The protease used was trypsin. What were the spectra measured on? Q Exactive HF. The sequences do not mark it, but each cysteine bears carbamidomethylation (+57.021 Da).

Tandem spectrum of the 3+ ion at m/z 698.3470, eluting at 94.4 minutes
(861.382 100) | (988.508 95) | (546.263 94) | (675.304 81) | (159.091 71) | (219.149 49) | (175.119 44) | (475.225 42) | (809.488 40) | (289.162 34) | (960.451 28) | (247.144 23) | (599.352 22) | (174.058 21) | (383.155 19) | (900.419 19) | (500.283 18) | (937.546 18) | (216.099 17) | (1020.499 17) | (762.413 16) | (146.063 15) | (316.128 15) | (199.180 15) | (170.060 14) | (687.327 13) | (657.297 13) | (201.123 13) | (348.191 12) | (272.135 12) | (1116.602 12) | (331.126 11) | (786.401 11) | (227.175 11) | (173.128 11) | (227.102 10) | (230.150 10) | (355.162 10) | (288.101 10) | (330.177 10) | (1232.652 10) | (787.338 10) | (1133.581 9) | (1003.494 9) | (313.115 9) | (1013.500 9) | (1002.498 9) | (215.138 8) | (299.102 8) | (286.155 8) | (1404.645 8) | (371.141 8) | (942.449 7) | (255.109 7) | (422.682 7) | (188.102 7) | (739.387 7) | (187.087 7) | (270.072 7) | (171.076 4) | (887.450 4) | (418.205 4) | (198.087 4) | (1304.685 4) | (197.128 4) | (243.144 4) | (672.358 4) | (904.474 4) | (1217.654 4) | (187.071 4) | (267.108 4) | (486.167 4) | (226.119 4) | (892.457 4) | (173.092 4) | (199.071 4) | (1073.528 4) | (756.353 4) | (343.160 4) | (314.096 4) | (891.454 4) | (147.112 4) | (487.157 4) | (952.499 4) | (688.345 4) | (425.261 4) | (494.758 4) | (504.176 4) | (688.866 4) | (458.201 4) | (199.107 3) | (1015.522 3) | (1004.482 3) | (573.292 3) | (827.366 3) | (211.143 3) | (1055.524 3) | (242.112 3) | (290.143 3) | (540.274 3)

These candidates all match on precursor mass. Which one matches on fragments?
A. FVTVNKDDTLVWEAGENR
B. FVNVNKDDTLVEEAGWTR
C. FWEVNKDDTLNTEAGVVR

Answer: A
Ion matches (b and y): 15 for A, 2 for B and 1 for C.

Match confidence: very high, 99%
Fragment assignments:
mz,ion
159.091,immonium W
173.128,internal VT-CO
175.119,y1
187.071,internal GE
197.128,internal TL-H2O
201.123,internal VT
215.138,internal TL
219.149,a2
243.144,internal NK
247.144,b2
272.135,y2-NH3
286.155,internal VW
289.162,y2
316.128,internal WE
330.177,b3-H2O
348.191,b3
418.205,y3
422.682,y7-NH3²⁺
458.201,y4-NH3
475.225,y4
500.283,internal TLVW
546.263,y5
657.297,y6-H2O
675.304,y6
861.382,y7
942.449,y8-H2O
960.451,y8
1020.499,b9
1055.524,y9-H2O
1073.528,y9
1133.581,b10
1232.652,b11
1404.645,y12